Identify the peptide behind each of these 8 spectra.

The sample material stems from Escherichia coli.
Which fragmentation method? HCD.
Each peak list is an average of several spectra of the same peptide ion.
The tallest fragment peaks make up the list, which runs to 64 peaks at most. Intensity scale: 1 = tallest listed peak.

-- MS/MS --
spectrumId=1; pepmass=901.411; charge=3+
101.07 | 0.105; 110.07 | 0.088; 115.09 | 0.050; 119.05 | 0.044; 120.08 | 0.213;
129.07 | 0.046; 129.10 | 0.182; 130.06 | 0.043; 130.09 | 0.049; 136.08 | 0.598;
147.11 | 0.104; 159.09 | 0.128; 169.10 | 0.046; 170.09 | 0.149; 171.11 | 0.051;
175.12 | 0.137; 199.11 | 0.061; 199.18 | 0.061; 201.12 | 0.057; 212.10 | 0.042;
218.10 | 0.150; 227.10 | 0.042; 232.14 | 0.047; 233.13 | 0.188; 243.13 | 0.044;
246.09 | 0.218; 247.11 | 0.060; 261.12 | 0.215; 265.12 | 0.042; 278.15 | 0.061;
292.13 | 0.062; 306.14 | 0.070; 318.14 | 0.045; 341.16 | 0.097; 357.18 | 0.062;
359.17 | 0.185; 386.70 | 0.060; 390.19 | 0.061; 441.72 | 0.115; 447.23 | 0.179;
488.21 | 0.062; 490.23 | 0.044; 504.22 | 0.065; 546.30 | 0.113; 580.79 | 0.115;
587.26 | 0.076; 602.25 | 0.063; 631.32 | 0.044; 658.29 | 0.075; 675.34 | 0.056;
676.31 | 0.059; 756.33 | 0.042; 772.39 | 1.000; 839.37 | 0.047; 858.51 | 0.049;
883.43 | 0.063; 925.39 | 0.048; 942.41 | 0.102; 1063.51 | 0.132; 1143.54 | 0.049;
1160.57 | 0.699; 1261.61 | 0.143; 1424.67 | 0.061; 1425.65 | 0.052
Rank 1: NMLEN[Deamidated]PGWYTAYTPYQPEVSQGR
Estimated probability: 99%
Could also be: none
Mods: deamidation on N5
From protein: Glycine dehydrogenase (decarboxylating) (gcvP, P33195)
Organism: Escherichia coli
Assignments:
- 101.07: imm. Q
- 136.08: imm. Y
- 159.09: imm. W
- 171.11: int. TP-CO
- 175.12: y1
- 199.11: int. TP
- 218.10: a2
- 227.10: int. PE
- 232.14: y2
- 233.13: int. PY-CO
- 243.13: int. LE
- 246.09: b2
- 247.11: int. YT-H2O
- 261.12: int. PY
- 265.12: int. YT
- 292.13: int. YQ
- 341.16: b3-H2O
- 359.17: b3
- 386.70: y7(2+)
- 441.72: y8-H2O(2+)
- 447.23: y4
- 488.21: b4
- 490.23: int. TPYQ
- 504.22: int. PGWY
- 546.30: y5
- 580.79: y10(2+)
- 675.34: y6
- 676.31: int. PGWYTA
- 772.39: y7
- 883.43: y8-NH3
- 925.39: b8-H2O
- 1063.51: y9
- 1143.54: y10-NH3
- 1160.57: y10
- 1261.61: y11
- 1424.67: y12
- 1425.65: y12 M+1

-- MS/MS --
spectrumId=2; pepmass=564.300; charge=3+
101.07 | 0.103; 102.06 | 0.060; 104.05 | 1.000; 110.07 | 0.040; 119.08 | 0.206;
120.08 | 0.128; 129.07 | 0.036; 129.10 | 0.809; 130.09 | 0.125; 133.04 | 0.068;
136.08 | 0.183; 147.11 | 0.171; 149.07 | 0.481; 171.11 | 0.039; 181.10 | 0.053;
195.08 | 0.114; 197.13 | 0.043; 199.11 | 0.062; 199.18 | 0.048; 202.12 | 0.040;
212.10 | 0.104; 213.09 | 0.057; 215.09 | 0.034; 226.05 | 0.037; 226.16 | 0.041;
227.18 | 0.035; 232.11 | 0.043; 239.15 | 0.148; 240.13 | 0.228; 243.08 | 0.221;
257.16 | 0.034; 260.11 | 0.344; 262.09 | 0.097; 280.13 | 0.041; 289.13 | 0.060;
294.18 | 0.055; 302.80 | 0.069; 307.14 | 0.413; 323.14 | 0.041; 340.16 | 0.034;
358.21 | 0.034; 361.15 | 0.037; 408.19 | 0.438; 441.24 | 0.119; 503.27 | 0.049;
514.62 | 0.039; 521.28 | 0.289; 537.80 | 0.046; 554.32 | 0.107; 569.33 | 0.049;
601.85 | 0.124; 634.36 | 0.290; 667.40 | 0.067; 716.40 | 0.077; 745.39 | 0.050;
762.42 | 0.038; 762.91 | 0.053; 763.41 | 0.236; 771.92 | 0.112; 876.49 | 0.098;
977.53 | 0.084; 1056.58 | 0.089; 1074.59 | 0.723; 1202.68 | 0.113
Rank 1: MQTQKPTLELLTC[Carbamidomethyl]K
Estimated probability: 99%
Could also be: none
Mods: carbamidomethylation on C13
Assignments:
- 101.07: imm. Q
- 102.06: imm. E
- 104.05: imm. M
- 129.10: y1-H2O
- 130.09: y1-NH3
- 133.04: imm. C(cam)
- 147.11: y1
- 171.11: int. PT-CO
- 181.10: int. PT-H2O
- 199.11: int. PT
- 199.18: int. LL-CO
- 226.16: int. KP
- 227.18: int. LL
- 232.11: a2
- 243.08: b2-NH3
- 257.16: int. QK
- 260.11: b2
- 262.09: int. TC[Carbamidomethyl]
- 289.13: y2-H2O
- 307.14: y2
- 358.21: int. TQK
- 361.15: b3
- 408.19: y3
- 441.24: int. PTLE
- 503.27: y4-H2O
- 521.28: y4
- 537.80: y9(2+)
- 554.32: int. PTLEL
- 601.85: y10(2+)
- 634.36: y5
- 667.40: int. PTLELL
- 716.40: y12(2+)
- 745.39: y6-H2O
- 763.41: y6
- 771.92: y13-NH3(2+)
- 876.49: y7
- 977.53: y8
- 1056.58: y9-H2O
- 1074.59: y9
- 1202.68: y10

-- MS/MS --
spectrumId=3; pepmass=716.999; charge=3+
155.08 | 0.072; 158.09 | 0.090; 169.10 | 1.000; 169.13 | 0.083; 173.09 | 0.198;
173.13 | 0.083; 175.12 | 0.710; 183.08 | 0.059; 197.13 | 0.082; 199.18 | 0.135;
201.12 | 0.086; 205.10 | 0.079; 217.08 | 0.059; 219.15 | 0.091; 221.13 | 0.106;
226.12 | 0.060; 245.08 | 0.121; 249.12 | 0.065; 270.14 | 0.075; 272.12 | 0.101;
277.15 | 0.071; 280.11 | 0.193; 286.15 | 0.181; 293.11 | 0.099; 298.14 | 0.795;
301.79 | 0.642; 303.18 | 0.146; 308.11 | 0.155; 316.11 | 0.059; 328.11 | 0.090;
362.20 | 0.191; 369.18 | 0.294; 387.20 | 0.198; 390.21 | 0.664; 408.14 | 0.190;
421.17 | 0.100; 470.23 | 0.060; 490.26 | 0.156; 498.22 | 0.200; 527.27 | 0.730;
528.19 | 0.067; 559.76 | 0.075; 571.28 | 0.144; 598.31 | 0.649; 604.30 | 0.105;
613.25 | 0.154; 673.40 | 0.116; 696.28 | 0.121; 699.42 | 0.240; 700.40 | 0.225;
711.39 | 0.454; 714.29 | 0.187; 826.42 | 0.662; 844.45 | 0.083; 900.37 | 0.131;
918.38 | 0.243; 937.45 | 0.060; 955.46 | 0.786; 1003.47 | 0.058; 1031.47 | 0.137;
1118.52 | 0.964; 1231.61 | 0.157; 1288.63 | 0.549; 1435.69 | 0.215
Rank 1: PAEAEDTFGLYEDLAHSQR
Estimated probability: 99%
Could also be: none
Mods: none
From protein: Lipophilic envelope-spanning tunnel protein B (letB, P76272)
Organism: Escherichia coli
Assignments:
- 158.09: y1-NH3
- 169.10: b2
- 175.12: y1
- 205.10: int. FG
- 217.08: int. DT
- 221.13: int. TF-CO
- 245.08: int. ED
- 249.12: int. TF
- 270.14: a3
- 272.12: int. AEA
- 277.15: int. LY
- 286.15: y2-NH3
- 293.11: int. YE
- 298.14: b3
- 303.18: y2
- 316.11: int. AED
- 369.18: b4
- 390.21: y3
- 408.14: int. YED
- 421.17: int. DTFG
- 470.23: a5
- 498.22: b5
- 527.27: y4
- 559.76: y9(2+)
- 598.31: y5
- 613.25: b6
- 696.28: b7-H2O
- 711.39: y6
- 714.29: b7
- 826.42: y7
- 900.37: b9-H2O
- 918.38: b9
- 937.45: y8-H2O
- 955.46: y8
- 1003.47: a10
- 1031.47: b10
- 1118.52: y9
- 1231.61: y10
- 1288.63: y11
- 1435.69: y12

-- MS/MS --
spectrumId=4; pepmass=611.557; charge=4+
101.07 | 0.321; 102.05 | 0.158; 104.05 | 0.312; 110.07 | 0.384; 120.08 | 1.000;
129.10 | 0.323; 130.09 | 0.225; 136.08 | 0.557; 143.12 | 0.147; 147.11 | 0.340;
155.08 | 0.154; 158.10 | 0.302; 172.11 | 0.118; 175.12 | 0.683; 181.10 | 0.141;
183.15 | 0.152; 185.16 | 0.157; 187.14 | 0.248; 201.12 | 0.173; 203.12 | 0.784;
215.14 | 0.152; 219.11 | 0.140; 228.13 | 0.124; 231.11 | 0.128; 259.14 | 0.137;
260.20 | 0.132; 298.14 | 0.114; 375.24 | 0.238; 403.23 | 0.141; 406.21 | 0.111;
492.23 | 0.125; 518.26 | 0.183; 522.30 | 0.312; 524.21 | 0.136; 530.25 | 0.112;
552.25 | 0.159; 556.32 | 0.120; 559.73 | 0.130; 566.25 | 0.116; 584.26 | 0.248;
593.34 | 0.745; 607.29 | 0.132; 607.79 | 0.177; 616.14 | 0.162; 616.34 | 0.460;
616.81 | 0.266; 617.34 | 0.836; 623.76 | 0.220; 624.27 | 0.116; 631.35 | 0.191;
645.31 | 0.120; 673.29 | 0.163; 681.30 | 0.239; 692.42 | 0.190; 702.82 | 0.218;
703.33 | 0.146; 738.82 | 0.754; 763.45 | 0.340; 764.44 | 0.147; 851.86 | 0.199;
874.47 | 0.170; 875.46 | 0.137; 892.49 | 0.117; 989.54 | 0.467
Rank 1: M[Oxidation]VQAPIFHVNADDPEAVAFVTR
Estimated probability: 90%
Could also be: none
Mods: oxidation on M1
From protein: 2-oxoglutarate dehydrogenase E1 component (sucA, P0AFG3)
Organism: Escherichia coli
Assignments:
- 101.07: imm. Q
- 102.05: imm. E
- 104.05: imm. M
- 110.07: imm. H
- 120.08: imm. F
- 175.12: y1
- 259.14: y2-NH3
- 298.14: int. PEA
- 375.24: y3
- 522.30: y4
- 593.34: y5
- 692.42: y6
- 763.45: y7
- 764.44: y7 M+1
- 874.47: y8-H2O
- 875.46: y8-NH3
- 892.49: y8
- 989.54: y9

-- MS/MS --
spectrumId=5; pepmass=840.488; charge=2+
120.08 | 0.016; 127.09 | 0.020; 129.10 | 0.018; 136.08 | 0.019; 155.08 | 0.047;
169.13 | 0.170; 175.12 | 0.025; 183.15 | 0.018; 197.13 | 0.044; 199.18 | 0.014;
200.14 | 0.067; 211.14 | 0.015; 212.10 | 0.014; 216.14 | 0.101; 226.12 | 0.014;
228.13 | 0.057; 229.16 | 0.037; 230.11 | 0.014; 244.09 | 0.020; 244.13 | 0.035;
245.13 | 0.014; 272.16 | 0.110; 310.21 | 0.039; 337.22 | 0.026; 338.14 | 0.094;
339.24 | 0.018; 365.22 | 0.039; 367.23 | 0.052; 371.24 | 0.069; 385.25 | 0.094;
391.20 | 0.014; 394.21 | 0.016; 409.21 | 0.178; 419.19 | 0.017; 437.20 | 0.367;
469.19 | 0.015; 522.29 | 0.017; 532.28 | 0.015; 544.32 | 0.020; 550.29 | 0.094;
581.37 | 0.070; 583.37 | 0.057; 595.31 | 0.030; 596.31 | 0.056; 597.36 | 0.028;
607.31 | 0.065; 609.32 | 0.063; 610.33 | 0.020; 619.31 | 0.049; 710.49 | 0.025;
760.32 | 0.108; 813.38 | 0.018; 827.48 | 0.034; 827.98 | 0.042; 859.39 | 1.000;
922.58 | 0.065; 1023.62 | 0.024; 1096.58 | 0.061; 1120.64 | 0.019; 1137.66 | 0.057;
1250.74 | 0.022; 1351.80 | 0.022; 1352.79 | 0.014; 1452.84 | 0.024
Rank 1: NITTLNTPDLLIPVR
Estimated probability: 90%
Could also be: none
Mods: none
Assignments:
- 175.12: y1
- 200.14: a2
- 228.13: b2
- 371.24: y3
- 710.49: y6
- 922.58: y8
- 1023.62: y9
- 1120.64: y10-NH3
- 1137.66: y10
- 1250.74: y11
- 1351.80: y12
- 1352.79: y12 M+1
- 1452.84: y13

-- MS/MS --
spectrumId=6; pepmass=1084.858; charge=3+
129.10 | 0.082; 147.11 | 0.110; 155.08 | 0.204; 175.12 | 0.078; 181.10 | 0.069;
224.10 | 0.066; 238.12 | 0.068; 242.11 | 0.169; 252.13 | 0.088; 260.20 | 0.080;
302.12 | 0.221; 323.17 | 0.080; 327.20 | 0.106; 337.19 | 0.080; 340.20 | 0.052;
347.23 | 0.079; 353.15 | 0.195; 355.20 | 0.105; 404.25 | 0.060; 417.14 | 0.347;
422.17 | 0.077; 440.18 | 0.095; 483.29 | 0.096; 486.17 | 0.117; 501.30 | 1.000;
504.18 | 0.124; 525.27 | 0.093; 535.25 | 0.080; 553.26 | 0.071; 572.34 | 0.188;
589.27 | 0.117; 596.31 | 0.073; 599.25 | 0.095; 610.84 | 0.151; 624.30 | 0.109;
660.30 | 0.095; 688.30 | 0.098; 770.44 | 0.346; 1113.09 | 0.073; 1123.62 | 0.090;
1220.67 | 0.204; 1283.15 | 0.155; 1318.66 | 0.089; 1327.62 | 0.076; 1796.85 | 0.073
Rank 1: PGM[Oxidation]DSLAPEDGSHRPAAEPTPPGAQPTAPGSLK
Estimated probability: 99%
Could also be: none
Mods: oxidation on M3
From protein: Catalase HPII (katE, P21179)
Organism: Escherichia coli
Assignments:
- 129.10: y1-H2O
- 147.11: y1
- 155.08: b2
- 224.10: int. PGS-H2O
- 238.12: b3-CH4SO
- 242.11: int. PGS
- 252.13: int. PPG
- 260.20: y2
- 302.12: b3
- 323.17: int. PPGA
- 347.23: y3
- 353.15: b4-CH4SO
- 355.20: int. PGSL
- 404.25: y4
- 417.14: b4
- 440.18: b5-CH4SO
- 483.29: y5-H2O
- 486.17: b5-H2O
- 501.30: y5
- 504.18: b5
- 553.26: b6-CH4SO
- 572.34: y6
- 599.25: b6-H2O
- 610.84: y13(2+)
- 624.30: b7-CH4SO
- 660.30: a7
- 688.30: b7
- 770.44: y8
- 1123.62: y12
- 1220.67: y13
- 1283.15: y26(2+)
- 1318.66: y27(2+)

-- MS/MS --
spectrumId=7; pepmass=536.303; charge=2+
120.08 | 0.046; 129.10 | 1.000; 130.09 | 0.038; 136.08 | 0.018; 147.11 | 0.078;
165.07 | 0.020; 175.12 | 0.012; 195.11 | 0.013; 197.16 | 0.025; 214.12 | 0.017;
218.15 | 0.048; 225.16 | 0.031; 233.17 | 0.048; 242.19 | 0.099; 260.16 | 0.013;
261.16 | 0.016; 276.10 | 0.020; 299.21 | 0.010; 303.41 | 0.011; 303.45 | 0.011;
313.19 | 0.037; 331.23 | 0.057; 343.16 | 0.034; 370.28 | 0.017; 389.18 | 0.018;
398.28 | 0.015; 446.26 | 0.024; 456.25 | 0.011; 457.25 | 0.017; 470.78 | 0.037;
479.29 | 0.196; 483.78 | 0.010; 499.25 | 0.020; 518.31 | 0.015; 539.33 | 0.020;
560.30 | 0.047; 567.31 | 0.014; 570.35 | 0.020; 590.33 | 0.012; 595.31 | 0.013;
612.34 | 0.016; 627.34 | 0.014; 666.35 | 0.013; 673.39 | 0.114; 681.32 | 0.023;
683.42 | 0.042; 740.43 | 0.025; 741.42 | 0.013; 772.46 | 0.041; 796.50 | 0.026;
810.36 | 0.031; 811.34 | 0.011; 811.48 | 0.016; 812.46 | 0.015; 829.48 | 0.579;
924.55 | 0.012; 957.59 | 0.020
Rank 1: M[Oxidation]QILLANPR
Estimated probability: 90%
Could also be: none
Mods: oxidation on M1
From protein: 4-hydroxy-3-methylbut-2-enyl diphosphate reductase (ispH, P62623)
Organism: Escherichia coli
Assignments:
- 175.12: y1
- 276.10: b2
- 389.18: b3
- 457.25: y4
- 570.35: y5
- 683.42: y6
- 796.50: y7
- 924.55: y8

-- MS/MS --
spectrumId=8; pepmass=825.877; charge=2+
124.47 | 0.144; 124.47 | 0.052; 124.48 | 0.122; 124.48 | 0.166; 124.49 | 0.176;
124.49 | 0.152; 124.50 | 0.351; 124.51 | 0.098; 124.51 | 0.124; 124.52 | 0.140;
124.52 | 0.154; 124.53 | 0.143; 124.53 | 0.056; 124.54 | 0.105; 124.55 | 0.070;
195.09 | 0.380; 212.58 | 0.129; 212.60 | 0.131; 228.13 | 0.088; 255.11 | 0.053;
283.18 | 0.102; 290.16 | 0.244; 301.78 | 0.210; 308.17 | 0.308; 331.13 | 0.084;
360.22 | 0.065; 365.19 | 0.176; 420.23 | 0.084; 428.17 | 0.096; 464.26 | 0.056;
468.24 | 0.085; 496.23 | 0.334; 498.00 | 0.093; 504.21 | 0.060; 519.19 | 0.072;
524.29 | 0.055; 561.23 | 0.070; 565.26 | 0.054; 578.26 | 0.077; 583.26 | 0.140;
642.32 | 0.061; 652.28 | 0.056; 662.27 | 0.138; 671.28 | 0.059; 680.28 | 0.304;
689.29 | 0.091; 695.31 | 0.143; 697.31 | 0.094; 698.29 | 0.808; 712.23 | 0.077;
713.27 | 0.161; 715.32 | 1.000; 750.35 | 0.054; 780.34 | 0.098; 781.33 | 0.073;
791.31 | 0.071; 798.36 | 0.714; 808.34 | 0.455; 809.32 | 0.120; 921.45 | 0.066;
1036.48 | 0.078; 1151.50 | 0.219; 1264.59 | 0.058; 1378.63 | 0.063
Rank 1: NGTNIDDSNQQAFAR
Estimated probability: 90%
Could also be: none
Mods: none
From protein: Inner membrane protein YejM (yejM, P0AD27)
Organism: Escherichia coli
Assignments:
- 255.11: b3-H2O
- 464.26: y4
- 713.27: b7-NH3
- 921.45: y8
- 1036.48: y9
- 1151.50: y10
- 1264.59: y11
- 1378.63: y12